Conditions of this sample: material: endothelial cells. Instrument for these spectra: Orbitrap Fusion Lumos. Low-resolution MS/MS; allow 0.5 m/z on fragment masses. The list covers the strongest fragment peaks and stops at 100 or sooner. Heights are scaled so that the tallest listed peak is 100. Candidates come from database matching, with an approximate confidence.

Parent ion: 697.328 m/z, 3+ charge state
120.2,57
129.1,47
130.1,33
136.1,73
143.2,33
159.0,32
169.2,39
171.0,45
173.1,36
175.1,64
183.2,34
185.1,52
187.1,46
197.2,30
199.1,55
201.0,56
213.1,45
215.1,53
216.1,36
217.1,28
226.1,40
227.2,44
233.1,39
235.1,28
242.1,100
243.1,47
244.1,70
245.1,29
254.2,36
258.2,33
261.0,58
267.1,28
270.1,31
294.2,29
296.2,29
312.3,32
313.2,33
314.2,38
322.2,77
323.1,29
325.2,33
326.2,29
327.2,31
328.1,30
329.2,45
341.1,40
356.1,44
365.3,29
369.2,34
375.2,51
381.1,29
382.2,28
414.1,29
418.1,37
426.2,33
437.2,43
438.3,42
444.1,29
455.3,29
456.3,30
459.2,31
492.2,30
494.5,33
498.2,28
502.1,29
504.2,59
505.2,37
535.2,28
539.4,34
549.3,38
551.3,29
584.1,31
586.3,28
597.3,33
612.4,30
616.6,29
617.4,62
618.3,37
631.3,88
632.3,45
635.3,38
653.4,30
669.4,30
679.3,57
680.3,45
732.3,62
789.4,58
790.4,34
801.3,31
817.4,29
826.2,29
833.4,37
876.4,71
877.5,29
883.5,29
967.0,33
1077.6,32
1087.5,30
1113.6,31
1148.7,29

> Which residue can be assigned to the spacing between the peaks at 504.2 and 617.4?
For a gap of 113.2, the match is leucine or isoleucine (L/I), with residue mass 113.1.

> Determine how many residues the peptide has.
Number of residues: 19.

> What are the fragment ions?
175.1 (y1) | 187.1 (a2) | 197.2 (b2-H2O) | 215.1 (b2) | 375.2 (y3) | 504.2 (y4) | 617.4 (y5) | 732.3 (y6) | 789.4 (y7) | 790.4 (y7 iso1) | 876.4 (y8) | 877.5 (y8 iso1)

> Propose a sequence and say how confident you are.
LTFIDM[Oxidation]EGSGFSGDIESLR (0.99)

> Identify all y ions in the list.
y1, y3, y4, y5, y6, y7 and y8.

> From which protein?
Collagen alpha-1(XVIII) chain (Col18a1, P39061), residues 902 to 920.

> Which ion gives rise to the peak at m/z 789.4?
The ion at m/z 789.4 is y7, corresponding to the last 7 residues (GDIESLR), charge 1+.

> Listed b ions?
b2.